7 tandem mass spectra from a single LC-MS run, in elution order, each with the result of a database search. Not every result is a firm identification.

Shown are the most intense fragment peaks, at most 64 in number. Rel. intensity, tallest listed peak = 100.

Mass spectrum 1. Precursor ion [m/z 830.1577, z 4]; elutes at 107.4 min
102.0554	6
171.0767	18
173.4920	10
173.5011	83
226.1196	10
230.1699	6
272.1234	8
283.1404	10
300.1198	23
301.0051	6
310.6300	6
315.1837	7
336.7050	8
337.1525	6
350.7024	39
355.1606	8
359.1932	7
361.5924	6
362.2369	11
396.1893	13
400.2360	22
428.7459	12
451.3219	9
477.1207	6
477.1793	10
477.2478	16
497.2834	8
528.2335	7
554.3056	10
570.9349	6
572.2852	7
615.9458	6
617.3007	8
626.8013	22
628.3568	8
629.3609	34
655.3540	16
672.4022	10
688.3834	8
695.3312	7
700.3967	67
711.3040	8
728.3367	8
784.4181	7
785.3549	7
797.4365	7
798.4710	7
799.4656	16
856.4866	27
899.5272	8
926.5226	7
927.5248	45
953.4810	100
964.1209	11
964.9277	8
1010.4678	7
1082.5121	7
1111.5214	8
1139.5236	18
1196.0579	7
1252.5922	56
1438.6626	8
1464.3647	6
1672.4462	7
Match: (+304.21)-GPP(+15.99)GAVGAP(+15.99)GPQGFQGPAGEP(+15.99)GEP(+15.99)GQTGPAGPR (prob. 0.35)
Peak assignments:
102.0554	6	E immonium
171.0767	18	int(P(+15.99)G)
173.4920	10	unassigned
173.5011	83	unassigned
226.1196	10	int(PQ)
230.1699	6	unassigned
272.1234	8	unassigned
283.1404	10	int(GPQ)
300.1198	23	int(GEP(+15.99))
301.0051	6	unassigned
310.6300	6	unassigned
315.1837	7	unassigned
336.7050	8	unassigned
337.1525	6	unassigned
350.7024	39	unassigned
355.1606	8	int(PAGE)
359.1932	7	unassigned
361.5924	6	unassigned
362.2369	11	b1
396.1893	13	int(P(+15.99)GPQ)
400.2360	22	y4
428.7459	12	unassigned
451.3219	9	unassigned
477.1207	6	unassigned
477.1793	10	unassigned
477.2478	16	y10^2
497.2834	8	y5
528.2335	7	unassigned
554.3056	10	y6
570.9349	6	unassigned
572.2852	7	unassigned
615.9458	6	unassigned
617.3007	8	unassigned
626.8013	22	y13^2
628.3568	8	unassigned
629.3609	34	b4
655.3540	16	y7
672.4022	10	a5
688.3834	8	unassigned
695.3312	7	unassigned
700.3967	67	b5
711.3040	8	unassigned
728.3367	8	unassigned
784.4181	7	unassigned
785.3549	7	unassigned
797.4365	7	unassigned
798.4710	7	unassigned
799.4656	16	b6
856.4866	27	b7
899.5272	8	a8
926.5226	7	unassigned
927.5248	45	b8
953.4810	100	y10
964.1209	11	unassigned
964.9277	8	unassigned
1010.4678	7	unassigned
1082.5121	7	unassigned
1111.5214	8	unassigned
1139.5236	18	unassigned
1196.0579	7	y25^2
1252.5922	56	y13
1438.6626	8	y15
1464.3647	6	unassigned
1672.4462	7	unassigned

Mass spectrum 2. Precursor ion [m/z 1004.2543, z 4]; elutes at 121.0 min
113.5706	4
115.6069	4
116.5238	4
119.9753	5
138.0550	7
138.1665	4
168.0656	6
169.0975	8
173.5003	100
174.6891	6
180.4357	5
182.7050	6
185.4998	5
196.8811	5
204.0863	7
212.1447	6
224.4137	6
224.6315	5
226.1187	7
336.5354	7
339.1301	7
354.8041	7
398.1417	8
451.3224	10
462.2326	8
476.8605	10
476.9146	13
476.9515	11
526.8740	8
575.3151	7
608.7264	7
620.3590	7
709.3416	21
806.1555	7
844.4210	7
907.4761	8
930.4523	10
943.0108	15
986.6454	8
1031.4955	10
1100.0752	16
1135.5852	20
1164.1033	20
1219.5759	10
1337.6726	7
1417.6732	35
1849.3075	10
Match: (+304.21)-SEVTGETSLEK(+304.21)N(+0.98)GQEAGPATPTSTTSHMLASER as its M+1 isotope (prob. 0.90)
Mods: a TMTpro tag on the N-terminus, a TMTpro tag on K11 and deamidation on N12 | Explained intensity: 39% | Order taken from the database: S1-V3, T4-E6, T7-E10, K11-N12, G13-E15, P18-T20, P21-T22, S23-T24, S26-M28, A30-R33
Peak assignments:
113.5706	4	unassigned
115.6069	4	unassigned
116.5238	4	unassigned
119.9753	5	unassigned
138.0550	7	unassigned
138.1665	4	unassigned
168.0656	6	unassigned
169.0975	8	unassigned
173.5003	100	unassigned
174.6891	6	unassigned
180.4357	5	unassigned
182.7050	6	unassigned
185.4998	5	unassigned
196.8811	5	unassigned
204.0863	7	unassigned
212.1447	6	unassigned
224.4137	6	unassigned
224.6315	5	unassigned
226.1187	7	int(AGP)
336.5354	7	unassigned
339.1301	7	unassigned
354.8041	7	unassigned
398.1417	8	unassigned
451.3224	10	unassigned
462.2326	8	y4
476.8605	10	unassigned
476.9146	13	unassigned
476.9515	11	unassigned
526.8740	8	unassigned
575.3151	7	y5
608.7264	7	unassigned
620.3590	7	b3
709.3416	21	y13^2
806.1555	7	unassigned
844.4210	7	unassigned
907.4761	8	b6
930.4523	10	y8
943.0108	15	b12^2
986.6454	8	unassigned
1031.4955	10	y9
1100.0752	16	b15^2
1135.5852	20	b16^2
1164.1033	20	b17^2
1219.5759	10	y11
1337.6726	7	b10
1417.6732	35	y13
1849.3075	10	unassigned

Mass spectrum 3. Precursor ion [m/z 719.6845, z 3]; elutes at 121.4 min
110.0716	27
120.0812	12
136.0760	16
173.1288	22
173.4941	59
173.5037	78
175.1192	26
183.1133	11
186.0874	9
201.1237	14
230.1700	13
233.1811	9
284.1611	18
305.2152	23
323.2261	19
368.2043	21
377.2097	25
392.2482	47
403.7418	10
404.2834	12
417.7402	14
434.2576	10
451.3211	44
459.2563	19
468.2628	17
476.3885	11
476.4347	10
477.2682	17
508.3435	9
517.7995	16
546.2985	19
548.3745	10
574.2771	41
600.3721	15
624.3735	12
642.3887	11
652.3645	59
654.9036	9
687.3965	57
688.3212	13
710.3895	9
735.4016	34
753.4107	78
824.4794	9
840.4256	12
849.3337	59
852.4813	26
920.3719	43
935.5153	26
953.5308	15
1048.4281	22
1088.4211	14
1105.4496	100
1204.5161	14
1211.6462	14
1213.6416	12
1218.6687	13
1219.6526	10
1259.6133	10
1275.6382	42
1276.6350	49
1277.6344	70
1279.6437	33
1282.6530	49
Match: (+304.21)-SPYTVTVGQAC(+57.02)N(+0.98)PAAC(+57.02)R (prob. 0.98)
Mods: a TMTpro tag on the N-terminus, carbamidomethylation on C11, deamidation on N12 and carbamidomethylation on C16 | Explained intensity: 41% | Protein match: Filamin-A (Flna, Q8BTM8) | Species: Mus musculus | Order taken from the database: P2-Y3, C11-N12, P13-C16
Peak assignments:
110.0716	27	unassigned
120.0812	12	unassigned
136.0760	16	Y immonium
173.1288	22	unassigned
173.4941	59	unassigned
173.5037	78	unassigned
175.1192	26	y1
183.1133	11	unassigned
186.0874	9	unassigned
201.1237	14	unassigned
230.1700	13	unassigned
233.1811	9	unassigned
284.1611	18	unassigned
305.2152	23	tag ion
323.2261	19	unassigned
368.2043	21	unassigned
377.2097	25	unassigned
392.2482	47	b1
403.7418	10	unassigned
404.2834	12	unassigned
417.7402	14	unassigned
434.2576	10	unassigned
451.3211	44	unassigned
459.2563	19	unassigned
468.2628	17	unassigned
476.3885	11	unassigned
476.4347	10	unassigned
477.2682	17	unassigned
508.3435	9	unassigned
517.7995	16	unassigned
546.2985	19	unassigned
548.3745	10	unassigned
574.2771	41	y5
600.3721	15	unassigned
624.3735	12	a3
642.3887	11	unassigned
652.3645	59	b3
654.9036	9	unassigned
687.3965	57	unassigned
688.3212	13	unassigned
710.3895	9	unassigned
735.4016	34	b4-18
753.4107	78	b4
824.4794	9	a5
840.4256	12	unassigned
849.3337	59	y7
852.4813	26	b5
920.3719	43	y8
935.5153	26	b6-18
953.5308	15	b6
1048.4281	22	y9
1088.4211	14	y10-17
1105.4496	100	y10
1204.5161	14	y11
1211.6462	14	unassigned
1213.6416	12	unassigned
1218.6687	13	unassigned
1219.6526	10	b9-18
1259.6133	10	unassigned
1275.6382	42	unassigned
1276.6350	49	unassigned
1277.6344	70	unassigned
1279.6437	33	unassigned
1282.6530	49	unassigned

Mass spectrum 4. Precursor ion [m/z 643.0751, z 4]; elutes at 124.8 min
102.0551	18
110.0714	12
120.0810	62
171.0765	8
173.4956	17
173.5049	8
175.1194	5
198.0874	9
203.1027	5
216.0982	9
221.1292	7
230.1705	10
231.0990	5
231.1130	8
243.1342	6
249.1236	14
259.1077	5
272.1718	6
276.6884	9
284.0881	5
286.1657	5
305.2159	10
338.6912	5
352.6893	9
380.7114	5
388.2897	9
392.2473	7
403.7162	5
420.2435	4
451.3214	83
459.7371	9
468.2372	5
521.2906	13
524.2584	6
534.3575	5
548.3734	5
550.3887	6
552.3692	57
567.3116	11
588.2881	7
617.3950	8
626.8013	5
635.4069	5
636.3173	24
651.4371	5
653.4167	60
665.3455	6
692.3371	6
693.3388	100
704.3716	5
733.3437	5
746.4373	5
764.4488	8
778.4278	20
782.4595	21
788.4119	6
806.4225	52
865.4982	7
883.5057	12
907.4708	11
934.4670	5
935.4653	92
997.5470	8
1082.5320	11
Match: (+304.21)-SEN(+0.98)GLEFTSSGSANTETTK(+304.21) (prob. 0.99)
Mods: a TMTpro tag on the N-terminus, deamidation on N3 and a TMTpro tag on K19 | Explained intensity: 79% | Protein match: Non-selective voltage-gated ion channel VDAC1 (Vdac1, Q60932) | Species: Mus musculus | Order taken from the database: T8-A13
Peak assignments:
102.0551	18	E immonium
110.0714	12	unassigned
120.0810	62	F immonium
171.0765	8	unassigned
173.4956	17	unassigned
173.5049	8	unassigned
175.1194	5	unassigned
198.0874	9	int(NT-18)
203.1027	5	int(TT)
216.0982	9	int(NT)
221.1292	7	int(FT-28)
230.1705	10	unassigned
231.0990	5	int(TE)
231.1130	8	int(FT-18)
243.1342	6	int(LE)
249.1236	14	int(FT)
259.1077	5	unassigned
272.1718	6	unassigned
276.6884	9	y2^2
284.0881	5	unassigned
286.1657	5	unassigned
305.2159	10	tag ion
338.6912	5	unassigned
352.6893	9	unassigned
380.7114	5	unassigned
388.2897	9	unassigned
392.2473	7	b1
403.7162	5	unassigned
420.2435	4	unassigned
451.3214	83	y1
459.7371	9	unassigned
468.2372	5	unassigned
521.2906	13	b2
524.2584	6	unassigned
534.3575	5	y2-18
548.3734	5	unassigned
550.3887	6	unassigned
552.3692	57	y2
567.3116	11	unassigned
588.2881	7	unassigned
617.3950	8	unassigned
626.8013	5	unassigned
635.4069	5	y3-18
636.3173	24	b3
651.4371	5	unassigned
653.4167	60	y3
665.3455	6	a4
692.3371	6	unassigned
693.3388	100	b4
704.3716	5	unassigned
733.3437	5	unassigned
746.4373	5	unassigned
764.4488	8	y4-18
778.4278	20	a5
782.4595	21	y4
788.4119	6	b5-18
806.4225	52	b5
865.4982	7	y5-18
883.5057	12	y5
907.4708	11	a6
934.4670	5	unassigned
935.4653	92	b6
997.5470	8	y6
1082.5320	11	b7

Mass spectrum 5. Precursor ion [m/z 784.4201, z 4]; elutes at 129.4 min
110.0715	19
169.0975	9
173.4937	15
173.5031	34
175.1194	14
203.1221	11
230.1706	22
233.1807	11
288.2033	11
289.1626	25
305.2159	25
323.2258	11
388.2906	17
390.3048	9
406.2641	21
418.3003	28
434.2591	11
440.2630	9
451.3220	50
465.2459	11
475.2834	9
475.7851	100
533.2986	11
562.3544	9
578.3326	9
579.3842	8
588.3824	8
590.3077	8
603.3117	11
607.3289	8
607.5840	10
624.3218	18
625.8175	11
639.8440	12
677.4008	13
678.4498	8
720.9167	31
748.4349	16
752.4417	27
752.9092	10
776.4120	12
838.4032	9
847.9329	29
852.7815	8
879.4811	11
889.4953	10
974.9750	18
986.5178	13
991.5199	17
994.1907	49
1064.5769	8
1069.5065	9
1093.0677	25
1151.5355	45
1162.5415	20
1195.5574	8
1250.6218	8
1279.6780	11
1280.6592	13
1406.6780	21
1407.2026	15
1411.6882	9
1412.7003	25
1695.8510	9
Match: (+304.21)-C(+57.02)LVAMEK(+304.21)PATTGSDDVRDEK(+304.21) (prob. 0.90)
Mods: a TMTpro tag on the N-terminus, carbamidomethylation on C1, a TMTpro tag on K7 and a TMTpro tag on K20 | Explained intensity: 33% | Protein match: Glucose-6-phosphate 1-dehydrogenase X (G6pdx, Q00612) | Species: Mus musculus | Cleavage: one end was not made by the enzyme | Order taken from the database: E6-K7, P8-D14, V16-E19
Peak assignments:
110.0715	19	unassigned
169.0975	9	unassigned
173.4937	15	unassigned
173.5031	34	unassigned
175.1194	14	unassigned
203.1221	11	unassigned
230.1706	22	unassigned
233.1807	11	unassigned
288.2033	11	unassigned
289.1626	25	unassigned
305.2159	25	tag ion
323.2258	11	unassigned
388.2906	17	unassigned
390.3048	9	unassigned
406.2641	21	unassigned
418.3003	28	unassigned
434.2591	11	unassigned
440.2630	9	unassigned
451.3220	50	y1
465.2459	11	b1
475.2834	9	unassigned
475.7851	100	y5^2
533.2986	11	y6^2
562.3544	9	y2-18
578.3326	9	b2
579.3842	8	unassigned
588.3824	8	unassigned
590.3077	8	unassigned
603.3117	11	unassigned
607.3289	8	unassigned
607.5840	10	unassigned
624.3218	18	unassigned
625.8175	11	y8-17^2
639.8440	12	unassigned
677.4008	13	b3
678.4498	8	unassigned
720.9167	31	b7^2
748.4349	16	b4
752.4417	27	unassigned
752.9092	10	unassigned
776.4120	12	unassigned
838.4032	9	unassigned
847.9329	29	y13^2
852.7815	8	unassigned
879.4811	11	b5
889.4953	10	unassigned
974.9750	18	unassigned
986.5178	13	unassigned
991.5199	17	unassigned
994.1907	49	unassigned
1064.5769	8	unassigned
1069.5065	9	unassigned
1093.0677	25	b15^2
1151.5355	45	unassigned
1162.5415	20	unassigned
1195.5574	8	unassigned
1250.6218	8	y8-17
1279.6780	11	unassigned
1280.6592	13	unassigned
1406.6780	21	unassigned
1407.2026	15	unassigned
1411.6882	9	unassigned
1412.7003	25	unassigned
1695.8510	9	unassigned

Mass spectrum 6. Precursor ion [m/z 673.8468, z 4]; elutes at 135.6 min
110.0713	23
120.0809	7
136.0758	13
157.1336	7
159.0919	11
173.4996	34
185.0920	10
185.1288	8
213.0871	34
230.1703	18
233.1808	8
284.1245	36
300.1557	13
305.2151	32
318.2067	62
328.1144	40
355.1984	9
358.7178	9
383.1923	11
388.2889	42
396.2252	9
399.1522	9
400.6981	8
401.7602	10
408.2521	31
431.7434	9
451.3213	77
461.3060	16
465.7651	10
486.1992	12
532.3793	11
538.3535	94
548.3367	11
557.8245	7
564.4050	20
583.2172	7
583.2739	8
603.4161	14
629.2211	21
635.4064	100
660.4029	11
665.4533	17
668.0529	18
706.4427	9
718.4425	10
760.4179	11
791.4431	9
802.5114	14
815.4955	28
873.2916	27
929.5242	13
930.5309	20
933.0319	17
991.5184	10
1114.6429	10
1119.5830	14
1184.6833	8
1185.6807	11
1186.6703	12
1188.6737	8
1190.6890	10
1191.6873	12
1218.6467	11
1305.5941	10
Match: IADPDAVK(+304.21)PDDWDEDAPSK(+304.21) (prob. 0.90)
Mods: a TMTpro tag on K8 and a TMTpro tag on K19 | Explained intensity: 50% | Protein match: Calnexin (Canx, P35564) | Species: Mus musculus | Order taken from the database: I1-A2, P4-A6, V7-K8, P9-D15
Peak assignments:
110.0713	23	unassigned
120.0809	7	unassigned
136.0758	13	unassigned
157.1336	7	a2
159.0919	11	W immonium
173.4996	34	unassigned
185.0920	10	unassigned
185.1288	8	b2
213.0871	34	unassigned
230.1703	18	unassigned
233.1808	8	unassigned
284.1245	36	int(ADP)
300.1557	13	b3
305.2151	32	tag ion
318.2067	62	y3^2
328.1144	40	int(DPD)
355.1984	9	unassigned
358.7178	9	unassigned
383.1923	11	int(PDAV)
388.2889	42	unassigned
396.2252	9	unassigned
399.1522	9	int(ADPD)
400.6981	8	unassigned
401.7602	10	unassigned
408.2521	31	unassigned
431.7434	9	unassigned
451.3213	77	y1
461.3060	16	unassigned
465.7651	10	unassigned
486.1992	12	unassigned
532.3793	11	unassigned
538.3535	94	y2
548.3367	11	unassigned
557.8245	7	b8^2
564.4050	20	unassigned
583.2172	7	unassigned
583.2739	8	b6
603.4161	14	int(AVK(+304.21))
629.2211	21	int(PDDWD)
635.4064	100	y3
660.4029	11	unassigned
665.4533	17	unassigned
668.0529	18	unassigned
706.4427	9	y4
718.4425	10	int(DAVK(+304.21))
760.4179	11	int(K(+304.21)PDD)
791.4431	9	unassigned
802.5114	14	unassigned
815.4955	28	int(PDAVK(+304.21))
873.2916	27	unassigned
929.5242	13	unassigned
930.5309	20	unassigned
933.0319	17	unassigned
991.5184	10	unassigned
1114.6429	10	b8
1119.5830	14	unassigned
1184.6833	8	unassigned
1185.6807	11	unassigned
1186.6703	12	unassigned
1188.6737	8	unassigned
1190.6890	10	unassigned
1191.6873	12	unassigned
1218.6467	11	unassigned
1305.5941	10	unassigned

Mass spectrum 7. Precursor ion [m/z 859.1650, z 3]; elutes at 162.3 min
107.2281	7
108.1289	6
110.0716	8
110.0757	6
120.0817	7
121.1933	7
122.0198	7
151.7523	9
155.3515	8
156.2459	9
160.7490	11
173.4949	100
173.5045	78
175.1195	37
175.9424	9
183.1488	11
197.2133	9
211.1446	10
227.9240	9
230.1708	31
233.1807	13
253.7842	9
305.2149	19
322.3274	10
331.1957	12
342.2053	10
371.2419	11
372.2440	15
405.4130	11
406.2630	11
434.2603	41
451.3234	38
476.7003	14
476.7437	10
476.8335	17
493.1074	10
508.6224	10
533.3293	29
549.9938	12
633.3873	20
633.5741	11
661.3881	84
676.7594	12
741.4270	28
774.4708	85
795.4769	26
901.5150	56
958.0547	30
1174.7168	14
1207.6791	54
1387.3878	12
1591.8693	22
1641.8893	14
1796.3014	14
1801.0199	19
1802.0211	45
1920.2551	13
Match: (+304.21)-EVQIPISN(+0.98)SEK(+304.21)PQELVR (prob. 0.60); alternatively (+304.21)-EVQIPISNSEK(+304.21)PQELVR as its M+1 isotope (prob. 0.20); alternatively (+304.21)-EVQIPISNSEK(+304.21)PQ(+0.98)ELVR (prob. 0.10)
The extra dalton could be deamidation or an isotope peak.
Peak assignments under the best match:
107.2281	7	unassigned
108.1289	6	unassigned
110.0716	8	unassigned
110.0757	6	unassigned
120.0817	7	unassigned
121.1933	7	unassigned
122.0198	7	unassigned
151.7523	9	unassigned
155.3515	8	unassigned
156.2459	9	unassigned
160.7490	11	unassigned
173.4949	100	unassigned
173.5045	78	unassigned
175.1195	37	y1
175.9424	9	unassigned
183.1488	11	unassigned
197.2133	9	unassigned
211.1446	10	unassigned
227.9240	9	unassigned
230.1708	31	unassigned
233.1807	13	unassigned
253.7842	9	unassigned
305.2149	19	tag ion
322.3274	10	unassigned
331.1957	12	unassigned
342.2053	10	int(ELV)
371.2419	11	unassigned
372.2440	15	unassigned
405.4130	11	unassigned
406.2630	11	a1
434.2603	41	b1
451.3234	38	unassigned
476.7003	14	unassigned
476.7437	10	unassigned
476.8335	17	unassigned
493.1074	10	unassigned
508.6224	10	unassigned
533.3293	29	b2
549.9938	12	unassigned
633.3873	20	a3
633.5741	11	unassigned
661.3881	84	b3
676.7594	12	unassigned
741.4270	28	y6
774.4708	85	b4
795.4769	26	unassigned
901.5150	56	y13^2
958.0547	30	y14^2
1174.7168	14	unassigned
1207.6791	54	unassigned
1387.3878	12	unassigned
1591.8693	22	y11
1641.8893	14	unassigned
1796.3014	14	unassigned
1801.0199	19	unassigned
1802.0211	45	y13
1920.2551	13	unassigned

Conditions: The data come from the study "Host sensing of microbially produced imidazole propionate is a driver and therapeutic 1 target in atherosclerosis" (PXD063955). The sample analysed here came from Mus musculus. The digesting enzyme was trypsin. Fragmentation: HCD; instrument: Orbitrap Fusion.